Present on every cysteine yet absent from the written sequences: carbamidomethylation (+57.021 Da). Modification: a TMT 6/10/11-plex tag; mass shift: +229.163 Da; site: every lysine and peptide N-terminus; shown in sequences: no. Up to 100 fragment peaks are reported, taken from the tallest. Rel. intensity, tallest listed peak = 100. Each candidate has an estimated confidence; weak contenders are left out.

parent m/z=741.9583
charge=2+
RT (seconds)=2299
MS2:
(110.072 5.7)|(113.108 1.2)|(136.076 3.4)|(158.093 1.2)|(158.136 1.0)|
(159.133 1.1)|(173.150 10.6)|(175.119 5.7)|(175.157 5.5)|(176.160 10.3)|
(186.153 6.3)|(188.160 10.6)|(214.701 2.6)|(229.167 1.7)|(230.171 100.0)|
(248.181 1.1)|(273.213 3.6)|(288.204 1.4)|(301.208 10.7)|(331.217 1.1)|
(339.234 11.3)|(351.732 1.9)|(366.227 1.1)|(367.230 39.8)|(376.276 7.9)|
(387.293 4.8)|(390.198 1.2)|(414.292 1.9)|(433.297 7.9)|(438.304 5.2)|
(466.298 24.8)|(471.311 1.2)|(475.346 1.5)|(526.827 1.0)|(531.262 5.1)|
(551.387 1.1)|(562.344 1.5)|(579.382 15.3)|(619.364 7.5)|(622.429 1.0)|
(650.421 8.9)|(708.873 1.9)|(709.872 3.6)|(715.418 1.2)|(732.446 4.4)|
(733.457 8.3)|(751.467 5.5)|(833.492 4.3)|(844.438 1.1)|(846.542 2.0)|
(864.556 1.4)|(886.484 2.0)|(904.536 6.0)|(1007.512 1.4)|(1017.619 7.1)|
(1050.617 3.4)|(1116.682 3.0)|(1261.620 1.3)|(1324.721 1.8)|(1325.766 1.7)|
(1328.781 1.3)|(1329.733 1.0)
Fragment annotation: 376.276 [y1], 433.297 [y2], 562.344 [y3], 1017.619 [y8], 1116.682 [y9], 367.230 [b1], 466.298 [b2], 1050.617 [b8], 339.234 [a1], 438.304 [a2], 110.072 [imm. H], 230.171 [intact tag]
Potential peptides: {"HVGVISVEGK": "good, 95%"}
Modifications: only the fixed ones; Molecular formula: C61[13C]8H117N15[15N]2O18; Theoretical neutral mass: 1481.8972 Da; Share of listed intensity explained: 54%; Protein: Kelch-like protein 8 (Klhl8, P59280); Location: 367-376; Precursor neutral mass: 1481.902 Da; Order taken from the database: G3-V7

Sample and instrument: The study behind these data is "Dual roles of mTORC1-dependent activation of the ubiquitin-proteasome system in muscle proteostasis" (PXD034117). This sample is of Mus musculus origin. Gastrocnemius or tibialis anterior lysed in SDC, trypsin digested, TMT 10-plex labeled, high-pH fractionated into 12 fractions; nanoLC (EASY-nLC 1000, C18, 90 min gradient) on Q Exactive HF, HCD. Proteins were subjected to digestion with trypsin. Run on Q Exactive HF.